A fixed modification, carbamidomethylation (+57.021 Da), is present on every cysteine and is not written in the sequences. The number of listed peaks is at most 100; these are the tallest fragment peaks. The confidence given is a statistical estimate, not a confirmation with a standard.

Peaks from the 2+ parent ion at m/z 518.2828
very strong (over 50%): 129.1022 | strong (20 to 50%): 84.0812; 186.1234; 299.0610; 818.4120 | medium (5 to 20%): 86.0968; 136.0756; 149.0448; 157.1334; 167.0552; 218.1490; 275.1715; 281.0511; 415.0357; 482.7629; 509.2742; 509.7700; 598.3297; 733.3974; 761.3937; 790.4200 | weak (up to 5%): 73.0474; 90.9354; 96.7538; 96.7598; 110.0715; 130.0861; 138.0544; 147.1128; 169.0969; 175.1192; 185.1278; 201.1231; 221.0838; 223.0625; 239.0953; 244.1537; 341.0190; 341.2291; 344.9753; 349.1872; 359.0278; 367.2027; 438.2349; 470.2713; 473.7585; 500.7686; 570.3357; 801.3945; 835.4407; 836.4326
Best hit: ALREQYGKA (very strong)
Molecular formula: C45H74N14O14; Error: +0.1 ppm; Matched intensity: 45%; Cleavages seen: 8 of 8; From protein: 4-coumarate--CoA ligase (TRIADDRAFT_37979, B3S1W0); Neutral mass: 1034.551 Da; Order taken from the database: none
Assigned peaks:
- 818.4120: b7
- 84.0812: immonium K-NH3
- 761.3937: b6
- 733.3974: a6
- 482.7629: y8²⁺
- 136.0756: immonium Y
- 598.3297: b5
- 218.1490: y2
- 790.4200: a7
- 86.0968: immonium L/I
- 509.7700: p-NH3²⁺
- 157.1334: a2
- 275.1715: y3
- 509.2742: p-H2O²⁺
- 201.1231: y2-NH3
- 570.3357: a5
- 341.2291: b3
- 470.2713: b4
- 349.1872: YGK internal
- 185.1278: b2
- 473.7585: b8²⁺
- 438.2349: y4
- 801.3945: b7-NH3

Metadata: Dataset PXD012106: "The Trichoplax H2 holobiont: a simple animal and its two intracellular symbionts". Sample: Trichoplax sp. H2. Proteins were proteolysed with trypsin. Instrument: Q Exactive, HCD.